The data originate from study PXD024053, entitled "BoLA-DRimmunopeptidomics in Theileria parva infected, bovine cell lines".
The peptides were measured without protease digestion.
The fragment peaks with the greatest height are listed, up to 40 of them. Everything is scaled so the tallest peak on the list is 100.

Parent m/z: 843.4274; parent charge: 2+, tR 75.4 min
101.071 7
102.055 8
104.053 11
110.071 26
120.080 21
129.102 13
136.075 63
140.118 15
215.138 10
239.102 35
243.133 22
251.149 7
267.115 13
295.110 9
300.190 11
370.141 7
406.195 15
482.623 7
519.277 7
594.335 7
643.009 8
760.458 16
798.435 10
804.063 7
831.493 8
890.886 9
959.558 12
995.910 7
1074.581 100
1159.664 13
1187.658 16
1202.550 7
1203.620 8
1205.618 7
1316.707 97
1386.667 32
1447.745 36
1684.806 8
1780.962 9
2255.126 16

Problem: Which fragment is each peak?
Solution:
m/z 1074.581: b(9)+
m/z 1316.707: b(11)+
m/z 136.075: Y immonium
m/z 1447.745: b(12)+
m/z 239.102: y(2)+
m/z 243.133: b(2)+
m/z 1187.658: b(10)+
m/z 760.458: b(6)+
m/z 406.195: b(3)+
m/z 267.115: internal MY-CO
m/z 1159.664: a(10)+
m/z 959.558: b(8)+
m/z 104.053: M immonium
m/z 215.138: a(2)+
m/z 295.110: internal MY
m/z 831.493: b(7)+
m/z 102.055: E immonium
m/z 370.141: y(3)+
m/z 101.071: Q immonium
m/z 519.277: b(4)+
m/z 594.335: b(10)++

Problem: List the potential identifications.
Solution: LEYLKIAQDLEMYG 99%